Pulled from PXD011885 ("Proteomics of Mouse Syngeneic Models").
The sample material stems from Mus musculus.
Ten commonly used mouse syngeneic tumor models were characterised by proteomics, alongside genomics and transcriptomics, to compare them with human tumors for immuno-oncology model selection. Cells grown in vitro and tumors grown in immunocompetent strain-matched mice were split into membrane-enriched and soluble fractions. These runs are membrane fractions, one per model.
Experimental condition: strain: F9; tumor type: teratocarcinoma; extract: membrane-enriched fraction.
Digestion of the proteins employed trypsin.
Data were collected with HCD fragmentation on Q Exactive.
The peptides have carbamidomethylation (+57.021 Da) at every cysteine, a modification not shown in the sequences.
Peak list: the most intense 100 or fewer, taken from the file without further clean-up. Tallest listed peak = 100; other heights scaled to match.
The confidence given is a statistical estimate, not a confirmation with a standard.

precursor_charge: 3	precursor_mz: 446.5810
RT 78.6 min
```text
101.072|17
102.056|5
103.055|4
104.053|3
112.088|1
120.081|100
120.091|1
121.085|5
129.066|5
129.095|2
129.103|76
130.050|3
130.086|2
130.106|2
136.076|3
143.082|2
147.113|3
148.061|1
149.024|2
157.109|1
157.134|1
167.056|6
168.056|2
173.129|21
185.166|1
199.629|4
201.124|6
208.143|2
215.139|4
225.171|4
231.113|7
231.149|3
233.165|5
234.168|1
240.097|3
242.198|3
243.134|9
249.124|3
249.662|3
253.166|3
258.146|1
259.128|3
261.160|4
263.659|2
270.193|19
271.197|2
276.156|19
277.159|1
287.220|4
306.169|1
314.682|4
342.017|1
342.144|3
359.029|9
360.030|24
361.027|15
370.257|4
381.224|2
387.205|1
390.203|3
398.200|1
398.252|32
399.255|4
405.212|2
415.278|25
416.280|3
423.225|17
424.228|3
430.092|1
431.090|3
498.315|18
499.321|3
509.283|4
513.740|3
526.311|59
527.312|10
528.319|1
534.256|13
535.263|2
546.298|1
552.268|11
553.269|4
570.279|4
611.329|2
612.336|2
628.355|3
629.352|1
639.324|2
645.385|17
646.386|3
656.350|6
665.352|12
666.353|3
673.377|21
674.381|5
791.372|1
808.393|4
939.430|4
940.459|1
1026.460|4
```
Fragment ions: 101.072 Imm-Q | 102.056 Imm-E | 112.088 Imm-R-NH3 | 120.081 Imm-F | 121.085 Imm-F isotope | 130.050 y(1)-H2O | 148.061 y(1) | 199.629 b(3) 2+ | 215.139 int. LE-CO | 233.165 int. FL-CO | 234.168 int. FL-CO isotope | 242.198 a(2) | 243.134 int. LE | 253.166 b(2)-NH3 | 258.146 y(2)-H2O | 259.128 y(2)-NH3 | 261.160 int. FL | 263.659 b(4) 2+ | 270.193 b(2) | 271.197 b(2) isotope | 276.156 y(2) | 277.159 y(2) isotope | 370.257 a(3) | 381.224 b(3)-NH3 | 390.203 int. FLE | 398.200 y(6)-NH3 2+ | 398.252 b(3) | 399.255 b(3) isotope | 405.212 y(3)-H2O | 423.225 y(3) | 424.228 y(3) isotope | 498.315 a(4) | 499.321 a(4) isotope | 509.283 b(4)-NH3 | 526.311 b(4) | 527.312 b(4) isotope | 528.319 b(4) 2nd isotope | 534.256 y(4)-H2O | 535.263 y(4)-H2O isotope | 552.268 y(4) | 553.269 y(4) isotope | 645.385 a(5) | 646.386 a(5) isotope | 656.350 b(5)-NH3 | 665.352 y(5) | 666.353 y(5) isotope | 673.377 b(5) | 674.381 b(5) isotope
Plausible peptides:
* RLQQFLEFKE [0.99]
Calculated mass: 1336.7139 Da
Matched intensity: 62%
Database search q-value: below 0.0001
Taxon: Mus musculus
Order not shown by the fragments: R1-L2